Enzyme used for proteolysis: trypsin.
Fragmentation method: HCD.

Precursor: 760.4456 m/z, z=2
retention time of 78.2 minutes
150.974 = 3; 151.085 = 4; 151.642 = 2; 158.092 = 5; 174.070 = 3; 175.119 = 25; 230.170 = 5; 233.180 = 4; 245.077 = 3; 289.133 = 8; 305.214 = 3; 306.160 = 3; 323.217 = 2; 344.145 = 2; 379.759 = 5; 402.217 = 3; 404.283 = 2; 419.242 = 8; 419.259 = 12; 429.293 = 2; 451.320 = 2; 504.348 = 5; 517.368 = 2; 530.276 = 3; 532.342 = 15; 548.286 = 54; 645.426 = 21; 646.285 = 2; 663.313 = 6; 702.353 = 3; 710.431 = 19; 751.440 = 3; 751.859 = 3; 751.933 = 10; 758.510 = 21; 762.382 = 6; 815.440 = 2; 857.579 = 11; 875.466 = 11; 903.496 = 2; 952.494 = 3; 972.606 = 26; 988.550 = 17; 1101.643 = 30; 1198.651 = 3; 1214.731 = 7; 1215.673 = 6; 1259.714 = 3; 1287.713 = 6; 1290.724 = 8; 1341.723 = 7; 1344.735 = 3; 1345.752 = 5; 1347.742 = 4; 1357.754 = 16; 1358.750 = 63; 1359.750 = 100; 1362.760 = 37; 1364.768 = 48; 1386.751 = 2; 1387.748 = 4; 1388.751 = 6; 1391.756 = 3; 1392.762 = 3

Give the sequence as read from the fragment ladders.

Taking the precursor at m/z 760.4456 with its charge of 2+, we get a neutral mass of 1518.877 Da.

Stepping through the y ions from the C-terminus, beginning from water plus a proton (19.018):
y1 175.119: +156.101 = R
y2 306.160: +131.041 = M
y3 419.242: +113.082 = L/I
y4 548.286: +129.044 = E
y5 663.313: +115.027 = D
y6 762.382: +99.069 = V
y7 875.466: +113.084 = L/I
y8 988.550: +113.084 = L/I
Delta mass, final y ion to intact peptide (MH+): 531.33 = a gap consistent with A + R, or L/I + N, or Q + V, after taking off the terminal +304.21

b series, read from the N-terminus, starting from a proton (1.007):
b1 419.259: +418.252 = N with the terminal +304.21
b2 532.342: +113.083 = L/I
b3 645.426: +113.084 = L/I
b4 758.510: +113.084 = L/I
b5 857.579: +99.069 = V
b6 972.606: +115.027 = D
b7 1101.643: +129.037 = E
b8 1214.731: +113.088 = L/I
From the end of the b ladder to the whole peptide (MH+, less water): 287.14 = a gap consistent with M + R, or T + W

The matching sequence is [TMTpro]-NILLVDEIMR, which has a calculated mass of 1518.876 Da. The mass differences alone cannot distinguish L from I.

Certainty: firm
Labelled peaks:
m/z 158.092: y1-NH3
m/z 175.119: y1
m/z 245.077: int. DE
m/z 289.133: y2-NH3
m/z 305.214: tag ion
m/z 306.160: y2
m/z 344.145: int. VDE
m/z 402.217: y3-NH3
m/z 419.242: y3
m/z 419.259: b1
m/z 504.348: a2
m/z 530.276: y4-H2O
m/z 532.342: b2
m/z 548.286: y4
m/z 645.426: b3
m/z 646.285: y5-NH3
m/z 663.313: y5
m/z 751.440: precursor-H2O++
m/z 751.933: precursor-NH3++
m/z 758.510: b4
m/z 762.382: y6
m/z 857.579: b5
m/z 875.466: y7
m/z 972.606: b6
m/z 988.550: y8
m/z 1101.643: b7
m/z 1214.731: b8